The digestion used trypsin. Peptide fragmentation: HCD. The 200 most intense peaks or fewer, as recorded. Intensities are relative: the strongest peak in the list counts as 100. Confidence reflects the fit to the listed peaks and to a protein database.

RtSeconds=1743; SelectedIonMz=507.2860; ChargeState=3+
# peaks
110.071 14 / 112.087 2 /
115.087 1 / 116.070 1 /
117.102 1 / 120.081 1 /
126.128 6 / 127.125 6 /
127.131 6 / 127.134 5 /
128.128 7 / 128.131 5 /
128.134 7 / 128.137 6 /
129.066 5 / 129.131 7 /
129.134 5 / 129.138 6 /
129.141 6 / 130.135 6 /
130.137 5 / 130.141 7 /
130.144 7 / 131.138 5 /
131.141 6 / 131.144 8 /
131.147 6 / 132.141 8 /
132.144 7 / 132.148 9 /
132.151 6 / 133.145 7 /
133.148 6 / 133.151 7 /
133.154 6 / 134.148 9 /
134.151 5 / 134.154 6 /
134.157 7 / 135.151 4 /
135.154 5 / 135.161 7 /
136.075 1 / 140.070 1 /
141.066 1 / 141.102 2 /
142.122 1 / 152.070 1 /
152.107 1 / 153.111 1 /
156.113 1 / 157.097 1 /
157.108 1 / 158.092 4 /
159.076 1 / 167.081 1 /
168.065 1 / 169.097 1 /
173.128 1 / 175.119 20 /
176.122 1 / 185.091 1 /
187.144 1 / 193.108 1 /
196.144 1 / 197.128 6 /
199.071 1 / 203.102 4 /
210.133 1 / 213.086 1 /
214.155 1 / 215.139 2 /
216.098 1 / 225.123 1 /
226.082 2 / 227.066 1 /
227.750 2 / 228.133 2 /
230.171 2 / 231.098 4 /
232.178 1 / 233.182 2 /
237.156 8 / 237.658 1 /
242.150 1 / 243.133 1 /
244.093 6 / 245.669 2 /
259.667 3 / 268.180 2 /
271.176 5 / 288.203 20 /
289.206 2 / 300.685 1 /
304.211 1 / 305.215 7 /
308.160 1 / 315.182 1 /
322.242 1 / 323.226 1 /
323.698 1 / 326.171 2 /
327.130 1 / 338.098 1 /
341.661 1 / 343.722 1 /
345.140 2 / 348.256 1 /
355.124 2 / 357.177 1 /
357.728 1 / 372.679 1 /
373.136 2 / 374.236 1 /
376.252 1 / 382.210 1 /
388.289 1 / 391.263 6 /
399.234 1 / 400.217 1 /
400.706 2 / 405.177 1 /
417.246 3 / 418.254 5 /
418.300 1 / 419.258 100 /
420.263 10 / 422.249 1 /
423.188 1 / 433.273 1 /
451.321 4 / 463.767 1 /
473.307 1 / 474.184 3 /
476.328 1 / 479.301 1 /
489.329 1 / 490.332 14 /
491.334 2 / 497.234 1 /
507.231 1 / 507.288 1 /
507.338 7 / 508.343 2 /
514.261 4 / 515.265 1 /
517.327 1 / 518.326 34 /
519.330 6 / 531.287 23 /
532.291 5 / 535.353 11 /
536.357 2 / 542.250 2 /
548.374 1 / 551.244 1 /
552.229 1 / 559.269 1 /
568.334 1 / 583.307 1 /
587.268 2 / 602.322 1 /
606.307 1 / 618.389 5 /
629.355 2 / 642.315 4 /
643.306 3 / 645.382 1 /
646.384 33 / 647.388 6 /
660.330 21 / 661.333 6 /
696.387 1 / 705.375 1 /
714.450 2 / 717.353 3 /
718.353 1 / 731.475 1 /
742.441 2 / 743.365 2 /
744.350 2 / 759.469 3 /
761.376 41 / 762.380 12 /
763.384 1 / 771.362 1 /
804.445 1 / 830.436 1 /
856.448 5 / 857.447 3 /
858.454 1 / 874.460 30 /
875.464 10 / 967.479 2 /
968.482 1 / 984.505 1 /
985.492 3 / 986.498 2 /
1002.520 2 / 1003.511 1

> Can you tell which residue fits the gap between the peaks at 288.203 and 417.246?
The peaks are 129.043 apart, matching glutamate (E) with residue mass 129.043.

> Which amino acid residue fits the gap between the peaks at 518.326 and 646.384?
The interval measures 128.058 and matches glutamine (Q), residue mass 128.059.

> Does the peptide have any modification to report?
Yes. Modification entry: a TMTpro tag on the N-terminus.

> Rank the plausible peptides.
[+304.2071]-NVQLTENEIR
Estimated confidence: very high
Other possibilities: n/a

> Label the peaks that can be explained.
[(175.119, "y1"), (288.203, "y2"), (417.246, "y3"), (531.287, "y4"), (660.330, "y5"), (761.376, "y6"), (874.460, "y7"), (1002.520, "y8"), (419.258, "b1"), (518.326, "b2"), (646.384, "b3"), (759.469, "b4"), (157.108, "y1-H2O"), (158.092, "y1-NH3"), (271.176, "y2-NH3"), (399.234, "y3-H2O"), (400.217, "y3-NH3"), (514.261, "y4-NH3"), (642.315, "y5-H2O"), (643.306, "y5-NH3"), (743.365, "y6-H2O"), (744.350, "y6-NH3"), (372.679, "y6-NH3(2+)"), (856.448, "y7-H2O"), (984.505, "y8-H2O"), (985.492, "y8-NH3"), (629.355, "b3-NH3"), (742.441, "b4-NH3"), (391.263, "a1"), (490.332, "a2"), (618.389, "a3"), (731.475, "a4"), (507.288, "parent(3+)"), (187.144, "internal-LT-CO"), (197.128, "internal-LT-H2O"), (203.102, "internal-TE-CO"), (213.086, "internal-TE-H2O"), (214.155, "internal-QL-CO"), (215.139, "internal-LT"), (216.098, "internal-EN-CO"), (225.123, "internal-EI-H2O"), (226.082, "internal-EN-H2O"), (228.133, "internal-VQ"), (231.098, "internal-TE"), (242.150, "internal-QL"), (243.133, "internal-EI"), (244.093, "internal-EN"), (327.130, "internal-TEN-H2O"), (345.140, "internal-TEN"), (355.124, "internal-ENE-H2O"), (357.177, "internal-NEI"), (373.136, "internal-ENE"), (474.184, "internal-TENE"), (112.087, "imm R-NH3"), (305.215, "intact tag"), (126.128, "reporter"), (127.125, "reporter"), (127.131, "reporter"), (127.134, "reporter"), (128.128, "reporter"), (128.131, "reporter"), (128.134, "reporter"), (128.137, "reporter"), (129.131, "reporter"), (129.134, "reporter"), (129.138, "reporter"), (129.141, "reporter"), (130.135, "reporter"), (130.137, "reporter"), (130.141, "reporter"), (130.144, "reporter"), (131.138, "reporter"), (131.141, "reporter"), (131.144, "reporter"), (131.147, "reporter"), (132.141, "reporter"), (132.144, "reporter"), (132.148, "reporter"), (132.151, "reporter"), (133.145, "reporter"), (133.148, "reporter"), (133.151, "reporter"), (133.154, "reporter"), (134.148, "reporter"), (134.151, "reporter"), (134.154, "reporter"), (134.157, "reporter"), (135.151, "reporter"), (135.154, "reporter"), (135.161, "reporter"), (176.122, "y1+i"), (289.206, "y2+i"), (420.263, "b1+i"), (491.334, "a2+i"), (515.265, "y4-NH3+i"), (519.330, "b2+i"), (532.291, "y4+i"), (647.388, "b3+i"), (661.333, "y5+i"), (762.380, "y6+i"), (763.384, "y6+2i"), (857.447, "y7-H2O+i"), (858.454, "y7-H2O+2i"), (875.464, "y7+i"), (986.498, "y8-NH3+i")]

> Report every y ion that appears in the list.
y1, y2, y3, y4, y5, y6, y7 and y8.